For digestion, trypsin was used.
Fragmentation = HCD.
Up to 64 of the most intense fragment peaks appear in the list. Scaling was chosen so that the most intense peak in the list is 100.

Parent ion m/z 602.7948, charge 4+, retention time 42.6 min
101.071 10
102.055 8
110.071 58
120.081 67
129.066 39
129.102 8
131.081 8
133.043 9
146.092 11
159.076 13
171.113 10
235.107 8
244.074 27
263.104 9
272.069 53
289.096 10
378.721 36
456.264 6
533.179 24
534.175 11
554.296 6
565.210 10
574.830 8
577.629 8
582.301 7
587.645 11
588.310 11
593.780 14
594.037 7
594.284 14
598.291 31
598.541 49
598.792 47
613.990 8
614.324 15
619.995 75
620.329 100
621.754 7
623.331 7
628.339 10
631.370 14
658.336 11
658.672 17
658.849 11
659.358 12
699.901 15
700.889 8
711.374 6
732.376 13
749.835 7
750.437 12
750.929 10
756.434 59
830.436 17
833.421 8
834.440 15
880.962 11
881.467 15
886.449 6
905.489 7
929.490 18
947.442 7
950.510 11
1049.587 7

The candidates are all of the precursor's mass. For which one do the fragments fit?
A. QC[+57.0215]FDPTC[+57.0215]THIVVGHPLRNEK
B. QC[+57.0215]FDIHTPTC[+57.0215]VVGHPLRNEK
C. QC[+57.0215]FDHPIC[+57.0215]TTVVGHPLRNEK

Selected: A, QC[+57.0215]FDPTC[+57.0215]THIVVGHPLRNEK. b and y ions matched to peaks: 14 for A, 10 for B and 9 for C.

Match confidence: high
Assignments:
101.07: a1
102.06: immonium E
110.07: immonium H
120.08: immonium F
129.10: y1-H2O
133.04: immonium C(cam)
235.11: internal FD-CO
263.10: internal FD
272.07: b2-NH3
289.10: b2
378.72: y6++
533.18: b4-H2O
565.21: b9-H2O++
574.83: y10++
587.65: y15+++
598.29: p-H2O++++
598.54: p-NH3++++
598.79: p-NH3++++ isotope
620.00: y16+++
620.33: y16+++ isotope
621.75: b10-H2O++
631.37: y11++
658.34: y17+++
658.67: y17+++ isotope
699.90: y12++
756.43: y6
830.44: y14++
880.96: y15++
881.47: y15++ isotope
929.49: y16++
950.51: y8
1049.59: y9